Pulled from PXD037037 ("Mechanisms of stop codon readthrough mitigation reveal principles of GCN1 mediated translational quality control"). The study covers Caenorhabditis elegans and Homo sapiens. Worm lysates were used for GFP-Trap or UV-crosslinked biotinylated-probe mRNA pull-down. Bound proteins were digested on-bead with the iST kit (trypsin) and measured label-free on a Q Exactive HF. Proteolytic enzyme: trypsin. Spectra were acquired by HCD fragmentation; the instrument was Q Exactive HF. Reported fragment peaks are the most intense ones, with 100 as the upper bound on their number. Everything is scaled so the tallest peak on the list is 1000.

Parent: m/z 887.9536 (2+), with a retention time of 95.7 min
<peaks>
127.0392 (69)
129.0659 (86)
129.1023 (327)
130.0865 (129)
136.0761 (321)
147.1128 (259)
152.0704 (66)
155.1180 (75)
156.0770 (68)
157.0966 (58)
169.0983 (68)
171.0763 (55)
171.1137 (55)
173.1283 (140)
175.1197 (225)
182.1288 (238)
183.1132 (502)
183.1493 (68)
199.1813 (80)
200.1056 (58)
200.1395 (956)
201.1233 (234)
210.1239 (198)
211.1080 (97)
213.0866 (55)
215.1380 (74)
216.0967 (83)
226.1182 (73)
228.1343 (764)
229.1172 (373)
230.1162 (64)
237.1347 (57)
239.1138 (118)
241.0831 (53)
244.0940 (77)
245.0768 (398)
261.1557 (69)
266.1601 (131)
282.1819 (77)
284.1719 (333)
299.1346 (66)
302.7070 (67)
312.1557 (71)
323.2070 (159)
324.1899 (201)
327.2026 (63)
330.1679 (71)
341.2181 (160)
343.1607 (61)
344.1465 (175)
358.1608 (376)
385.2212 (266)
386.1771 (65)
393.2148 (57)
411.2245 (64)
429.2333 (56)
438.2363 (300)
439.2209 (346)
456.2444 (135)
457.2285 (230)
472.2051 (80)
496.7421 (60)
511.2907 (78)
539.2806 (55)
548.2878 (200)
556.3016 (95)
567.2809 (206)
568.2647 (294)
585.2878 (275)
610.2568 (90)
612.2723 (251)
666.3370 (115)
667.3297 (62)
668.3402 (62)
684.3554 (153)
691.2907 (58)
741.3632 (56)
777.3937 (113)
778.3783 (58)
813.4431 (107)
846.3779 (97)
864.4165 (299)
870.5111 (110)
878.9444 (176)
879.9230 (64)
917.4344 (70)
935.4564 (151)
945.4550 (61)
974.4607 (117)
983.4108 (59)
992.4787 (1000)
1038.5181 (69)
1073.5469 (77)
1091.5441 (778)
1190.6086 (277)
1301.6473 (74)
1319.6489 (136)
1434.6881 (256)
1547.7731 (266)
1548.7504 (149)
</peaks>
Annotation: 147.1128 y(1) +K; 284.1719 y(2) +H; 385.2212 y(3) +T; 548.2878 y(4) +Y; 777.3937 y(6) +TQ; 864.4165 y(7) +S; 935.4564 y(8) +A; 992.4787 y(9) +G; 496.7421 y(9) 2+; 1091.5441 y(10) +V; 1190.6086 y(11) +V; 1319.6489 y(12) +E; 1434.6881 y(13) +D; 1547.7731 y(14) +L; 228.1343 b(2) +QV; 341.2181 b(3) +L; 456.2444 b(4) +D; 585.2878 b(5) +E; 684.3554 b(6) +V; 129.1023 y(1)-H2O; 130.0865 y(1)-NH3; 266.1601 y(2)-H2O; 917.4344 y(8)-H2O; 974.4607 y(9)-H2O; 1073.5469 y(10)-H2O; 1301.6473 y(12)-H2O; 210.1239 b(2)-H2O; 211.1080 b(2)-NH3; 323.2070 b(3)-H2O; 324.1899 b(3)-NH3; 438.2363 b(4)-H2O; 439.2209 b(4)-NH3; 567.2809 b(5)-H2O; 568.2647 b(5)-NH3; 666.3370 b(6)-H2O; 667.3297 b(6)-NH3; 200.1395 a(2); 878.9444 precursor-H2O 2+; 129.0659 int(GA); 157.0966 int(VG); 201.1233 int(LD-CO); 216.0967 int(GAS); 229.1172 int(LD); 239.1138 int(TH); 245.0768 int(DE); 327.2026 int(VVGA); 344.1465 int(DEV); 358.1608 int(LDE); 457.2285 int(VLDE); 136.0761 imm Y
Candidate: QVLDEVVGASTQYTHK (prob. 0.99)
Intensity explained: 73%; Protein match: DYnein Light chain (Tctex type) (dylt-1, Q19416); Position in protein: 14-29; Neutral mass: 1773.893 Da; Order not fixed by the main ion series: Q1-V2, T11-Q12